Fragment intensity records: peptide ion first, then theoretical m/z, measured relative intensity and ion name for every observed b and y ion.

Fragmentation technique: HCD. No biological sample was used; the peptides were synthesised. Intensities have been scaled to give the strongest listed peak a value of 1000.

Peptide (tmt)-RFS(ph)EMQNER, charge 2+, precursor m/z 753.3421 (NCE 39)
[175.119,1000] "y1"
[304.162,130] "y2"
[386.271,450] "b1"
[418.204,80] "y3"
[533.340,90] "b2"
[546.263,70] "y4"
[677.304,390] "y5"
[806.346,190] "y6"

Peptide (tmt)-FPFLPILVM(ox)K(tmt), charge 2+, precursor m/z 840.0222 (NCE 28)
[376.276,130] "y1"
[377.239,1000] "b1"
[473.304,70] "y6++"
[523.311,60] "y2"
[621.360,100] "b3"
[622.380,90] "y3"
[651.906,100] "y9++"
[734.444,470] "b4"
[735.464,190] "y4"
[831.497,130] "b5"
[944.581,50] "b6"
[945.600,390] "y6"
[1057.665,50] "b7"
[1058.684,60] "y7"
[1156.733,40] "b8"
[1302.806,330] "y9"

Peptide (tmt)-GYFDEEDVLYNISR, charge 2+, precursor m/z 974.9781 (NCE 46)
[175.119,670] "y1"
[262.151,180] "y2"
[287.192,820] "b1"
[375.235,100] "y3"
[450.255,500] "b2"
[489.278,90] "y4"
[490.264,60] "y8++"
[597.323,270] "b3"
[652.341,80] "y5"
[712.350,840] "b4"
[765.425,50] "y6"
[841.393,300] "b5"
[864.494,210] "y7"
[970.436,160] "b6"
[979.521,30] "y8"
[1085.463,1000] "b7"
[1108.563,30] "y9"
[1184.531,100] "b8"
[1237.606,30] "y10"

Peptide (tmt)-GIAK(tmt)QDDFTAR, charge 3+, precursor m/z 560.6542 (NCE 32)
[175.119,228] "y1"
[246.156,18] "y2"
[287.192,35] "b1"
[400.276,53] "b2"
[414.789,53] "b4++"
[471.313,35] "b3"
[478.818,70] "b5++"
[494.272,438] "y4"
[536.332,404] "b6++"
[593.845,1000] "b7++"
[605.325,35] "y8++"
[609.299,263] "y5"
[640.843,105] "y9++"
[667.379,228] "b8++"
[697.385,53] "y10++"
[717.903,263] "b9++"
[724.326,35] "y6"
[753.422,298] "b10++"
[852.385,35] "y7"

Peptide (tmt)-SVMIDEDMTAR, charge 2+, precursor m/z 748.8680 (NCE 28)
[317.202,250] "b1"
[478.244,1000] "y4"
[547.311,250] "b3"
[722.314,750] "y6"
[775.422,500] "b5"
[1019.492,750] "b7"

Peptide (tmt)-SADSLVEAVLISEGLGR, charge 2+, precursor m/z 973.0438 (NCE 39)
[175.119,190] "y1"
[232.140,50] "y2"
[317.202,280] "b1"
[345.224,20] "y3"
[388.239,150] "b2"
[402.246,560] "y4"
[503.266,1000] "b3"
[531.289,60] "y5"
[590.298,410] "b4"
[618.321,190] "y6"
[703.382,510] "b5"
[731.405,120] "y7"
[802.451,360] "b6"
[844.489,160] "y8"
[931.493,340] "b7"
[943.557,120] "y9"
[1002.531,410] "b8"
[1014.594,340] "y10"
[1101.599,290] "b9"
[1143.637,260] "y11"
[1214.683,170] "b10"
[1242.705,250] "y12"
[1327.767,50] "b11"
[1355.789,90] "y13"
[1442.821,470] "y14"
[1557.848,70] "y15"
[1628.885,90] "y16"

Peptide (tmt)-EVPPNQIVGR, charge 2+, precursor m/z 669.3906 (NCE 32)
[175.119,150] "y1"
[232.140,20] "y2"
[359.213,440] "b1"
[392.227,60] "y7++"
[440.754,70] "y8++"
[444.293,20] "y4"
[458.281,490] "b2"
[555.334,70] "b3"
[572.352,20] "y5"
[686.394,20] "y6"
[766.430,70] "b5"
[783.447,100] "y7"
[880.500,1000] "y8"
[894.488,130] "b6"
[979.568,290] "y9"
[1007.572,60] "b7"
[1106.641,20] "b8"

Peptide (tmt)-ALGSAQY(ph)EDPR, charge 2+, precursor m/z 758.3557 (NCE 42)
[175.119,270] "y1"
[272.172,1000] "y2"
[301.207,170] "b1"
[414.291,80] "b2"
[471.313,60] "b3"
[558.345,70] "b4"
[629.382,50] "b5"
[757.441,40] "b6"
[1244.540,20] "b9"

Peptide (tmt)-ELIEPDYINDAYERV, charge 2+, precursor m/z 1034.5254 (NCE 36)
[274.187,200] "y2"
[359.213,990] "b1"
[403.230,40] "y3"
[472.297,1000] "b2"
[566.293,50] "y4"
[585.381,650] "b3"
[637.330,850] "y5"
[714.424,840] "b4"
[752.357,50] "y6"
[811.476,10] "b5"
[866.400,60] "y7"
[926.503,320] "b6"
[975.986,40] "b14++"
[979.484,40] "y8"
[1089.567,130] "b7"
[1142.548,430] "y9"
[1202.651,50] "b8"
[1257.575,30] "y10"
[1316.694,20] "b9"
[1354.627,470] "y11"
[1431.720,80] "b10"
[1483.670,120] "y12"
[1502.758,30] "b11"
[1596.754,70] "y13"
[1709.838,50] "y14"
[1794.864,10] "b13"

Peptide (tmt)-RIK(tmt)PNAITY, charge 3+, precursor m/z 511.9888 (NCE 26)
[182.081,323] "y1"
[193.639,21] "b1++"
[283.129,490] "y2"
[386.271,10] "b1"
[428.810,104] "b3++"
[534.358,62] "b5++"
[569.877,490] "b6++"
[626.419,1000] "b7++"
[676.943,458] "b8++"
[678.346,21] "y6"

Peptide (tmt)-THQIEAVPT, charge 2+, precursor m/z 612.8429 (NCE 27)
[217.118,690] "y2"
[316.187,20] "y3"
[355.213,60] "b4++"
[419.735,300] "b5++"
[455.253,1000] "b6++"
[468.277,30] "b2"
[504.787,110] "b7++"
[596.335,50] "b3"
[709.419,40] "b4"
[838.462,60] "b5"
[909.499,240] "b6"
[1008.568,520] "b7"

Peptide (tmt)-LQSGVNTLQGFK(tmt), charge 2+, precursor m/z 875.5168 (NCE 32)
[343.254,880] "b1"
[376.276,780] "y1"
[471.313,740] "b2"
[523.344,270] "y2"
[558.345,330] "b3"
[580.366,1000] "y3"
[615.366,320] "b4"
[704.393,30] "y11++"
[708.424,600] "y4"
[714.435,460] "b5"
[821.508,320] "y5"
[828.478,360] "b6"
[922.556,260] "y6"
[929.525,410] "b7"
[1036.599,460] "y7"
[1042.609,370] "b8"
[1135.667,100] "y8"
[1170.668,390] "b9"
[1192.689,270] "y9"
[1227.689,160] "b10"
[1279.721,390] "y10"
[1374.758,180] "b11"
[1407.779,340] "y11"

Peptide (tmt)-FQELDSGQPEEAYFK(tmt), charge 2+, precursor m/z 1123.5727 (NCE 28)
[376.276,490] "y1"
[377.239,240] "b1"
[505.297,200] "b2"
[523.344,430] "y2"
[634.340,390] "b3"
[686.407,300] "y3"
[747.424,240] "b4"
[757.445,310] "y4"
[862.451,1000] "b5"
[886.487,170] "y5"
[949.483,200] "b6"
[1006.504,100] "b7"
[1112.583,810] "y7"
[1134.563,730] "b8"
[1240.641,50] "y8"
[1297.663,110] "y9"
[1360.658,60] "b10"
[1384.695,330] "y10"
[1489.701,80] "b11"
[1499.722,80] "y11"
[1560.738,30] "b12"
[1612.806,40] "y12"
[1723.801,30] "b13"